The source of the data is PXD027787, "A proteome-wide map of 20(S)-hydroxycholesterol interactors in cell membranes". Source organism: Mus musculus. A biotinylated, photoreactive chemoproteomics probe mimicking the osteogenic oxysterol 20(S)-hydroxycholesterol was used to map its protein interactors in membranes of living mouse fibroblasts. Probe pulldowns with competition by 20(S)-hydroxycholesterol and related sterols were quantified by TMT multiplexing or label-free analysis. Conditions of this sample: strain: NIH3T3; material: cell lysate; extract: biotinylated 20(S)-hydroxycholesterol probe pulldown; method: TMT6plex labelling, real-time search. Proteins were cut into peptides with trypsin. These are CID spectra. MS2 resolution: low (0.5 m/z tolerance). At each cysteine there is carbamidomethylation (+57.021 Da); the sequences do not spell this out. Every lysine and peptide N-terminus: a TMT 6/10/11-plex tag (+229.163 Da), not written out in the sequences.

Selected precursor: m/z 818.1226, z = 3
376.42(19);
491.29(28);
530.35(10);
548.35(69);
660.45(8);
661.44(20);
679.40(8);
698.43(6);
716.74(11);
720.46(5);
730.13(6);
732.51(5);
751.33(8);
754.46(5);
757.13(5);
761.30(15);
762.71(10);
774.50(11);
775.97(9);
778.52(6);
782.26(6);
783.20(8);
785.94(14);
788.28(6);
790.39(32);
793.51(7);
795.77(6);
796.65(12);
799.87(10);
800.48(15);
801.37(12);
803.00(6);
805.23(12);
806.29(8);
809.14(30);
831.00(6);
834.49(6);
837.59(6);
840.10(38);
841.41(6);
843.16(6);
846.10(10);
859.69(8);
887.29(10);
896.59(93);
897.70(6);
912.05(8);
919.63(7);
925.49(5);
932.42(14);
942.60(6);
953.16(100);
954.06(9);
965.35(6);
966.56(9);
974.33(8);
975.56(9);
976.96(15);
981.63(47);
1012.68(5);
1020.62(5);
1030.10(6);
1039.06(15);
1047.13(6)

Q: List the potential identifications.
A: FVGGSGQISEQIM[Oxidation]VLLGDK 0.99

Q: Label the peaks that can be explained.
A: 953.16 is b16++ | 896.59 is b15++ | 548.35 is y3 | 981.63 is b17++ | 840.10 is b14++ | 790.39 is b13++ | 491.29 is y2 | 661.44 is y4 | 376.42 is y1 | 1039.06 is b18++ or y18++ | 932.42 is y15++ | 774.50 is y5 | 530.35 is y3-H2O | 975.56 is b8 | 834.49 is a7 | 831.00 is b14-H2O++ | 1020.62 is y7